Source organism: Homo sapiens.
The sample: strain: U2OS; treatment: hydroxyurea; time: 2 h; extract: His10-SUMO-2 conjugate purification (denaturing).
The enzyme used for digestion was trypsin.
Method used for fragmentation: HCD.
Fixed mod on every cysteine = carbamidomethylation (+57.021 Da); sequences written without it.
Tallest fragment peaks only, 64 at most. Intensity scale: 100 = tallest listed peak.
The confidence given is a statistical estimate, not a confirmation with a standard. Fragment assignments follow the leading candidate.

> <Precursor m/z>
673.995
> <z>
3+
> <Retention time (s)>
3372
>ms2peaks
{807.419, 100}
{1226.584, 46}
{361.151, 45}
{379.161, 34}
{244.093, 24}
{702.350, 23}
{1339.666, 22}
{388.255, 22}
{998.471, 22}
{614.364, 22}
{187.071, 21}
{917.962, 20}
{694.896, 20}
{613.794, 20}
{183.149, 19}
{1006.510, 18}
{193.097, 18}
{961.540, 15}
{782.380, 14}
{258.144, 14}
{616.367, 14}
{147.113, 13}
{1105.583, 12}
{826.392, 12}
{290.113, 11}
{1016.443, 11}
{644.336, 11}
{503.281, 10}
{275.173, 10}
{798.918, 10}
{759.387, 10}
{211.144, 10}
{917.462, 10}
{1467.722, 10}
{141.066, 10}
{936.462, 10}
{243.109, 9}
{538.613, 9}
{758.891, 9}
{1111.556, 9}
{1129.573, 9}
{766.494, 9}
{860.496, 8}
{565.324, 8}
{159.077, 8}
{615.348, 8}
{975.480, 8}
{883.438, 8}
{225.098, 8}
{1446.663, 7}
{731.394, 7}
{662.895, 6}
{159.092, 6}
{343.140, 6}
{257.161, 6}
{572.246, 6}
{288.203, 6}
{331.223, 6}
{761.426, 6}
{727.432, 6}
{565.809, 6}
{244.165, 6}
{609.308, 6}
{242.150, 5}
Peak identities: y1 = 147.113; y2 = 275.173; y3 = 388.255; y4 = 503.281; y5 = 616.367; y6 = 731.394; y10++ = 609.308; y11++ = 702.350; y12++ = 758.891; y13++ = 807.419; y15++ = 917.462; b2 = 187.071; b3 = 244.093; y2-H2O = 257.161; y2-NH3 = 258.144; a2 = 159.077; Imm-W = 159.092; y12++ M+1 = 759.387; y15++ M+1 = 917.962
Assignment: ADGYPIWSRQDDIDLQK
Probability correct: 90%
Bonds covered: 12 of 16 | Protein: Telomeric repeat-binding factor 2-interacting protein 1 (TERF2IP, Q9NYB0)